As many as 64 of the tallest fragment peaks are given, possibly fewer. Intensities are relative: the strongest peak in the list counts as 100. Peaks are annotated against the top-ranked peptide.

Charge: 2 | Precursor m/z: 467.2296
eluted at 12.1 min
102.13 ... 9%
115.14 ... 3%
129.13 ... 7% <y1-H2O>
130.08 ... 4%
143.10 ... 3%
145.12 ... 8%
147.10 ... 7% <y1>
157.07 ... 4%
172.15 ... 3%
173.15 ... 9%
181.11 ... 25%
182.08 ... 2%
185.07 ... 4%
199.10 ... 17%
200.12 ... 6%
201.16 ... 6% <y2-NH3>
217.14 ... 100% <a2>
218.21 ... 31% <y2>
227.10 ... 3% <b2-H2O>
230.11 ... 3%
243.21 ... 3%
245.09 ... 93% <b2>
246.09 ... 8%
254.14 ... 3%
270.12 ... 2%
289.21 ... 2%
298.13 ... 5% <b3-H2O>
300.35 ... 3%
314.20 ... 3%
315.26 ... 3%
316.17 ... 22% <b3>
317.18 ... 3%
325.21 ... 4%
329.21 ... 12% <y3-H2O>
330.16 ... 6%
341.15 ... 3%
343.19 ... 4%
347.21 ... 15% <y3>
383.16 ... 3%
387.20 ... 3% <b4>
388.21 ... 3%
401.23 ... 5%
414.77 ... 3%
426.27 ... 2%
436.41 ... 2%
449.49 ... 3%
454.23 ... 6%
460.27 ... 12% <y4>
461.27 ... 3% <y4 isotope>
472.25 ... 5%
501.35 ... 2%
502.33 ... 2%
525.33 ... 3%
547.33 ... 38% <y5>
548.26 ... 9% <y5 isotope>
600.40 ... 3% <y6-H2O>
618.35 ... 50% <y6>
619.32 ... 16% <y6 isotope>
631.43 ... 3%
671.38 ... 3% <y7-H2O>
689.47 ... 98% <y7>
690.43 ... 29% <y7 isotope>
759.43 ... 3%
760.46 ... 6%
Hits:
1) DEAASIEAK (confident)
PTMs: none
Elemental formula: C38H64N10O17
Calculated mass: 932.4451 Da
Precursor mass error: -0.5 ppm
Intensity explained: 74%
Backbone bonds with an ion: 7 of 8
Species: Ruminiclostridium cellulolyticum

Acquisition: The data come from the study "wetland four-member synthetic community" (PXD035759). Conditions of this sample: organism: Ruminiclostridium cellulolyticum + Desulfovibrio vulgaris + Methanospirillum hungatei + Methanosaeta concilii; strain: H10 + Hildenborough + JF-1 + GP6; material: cells (quad-culture cell pellet); medium: modified VM medium with 10 g/L cellulose. Peptides were produced with trypsin as the protease. Instrument and fragmentation method: LTQ Orbitrap Elite, HCD. Expect fragment mass errors of up to 0.5 m/z.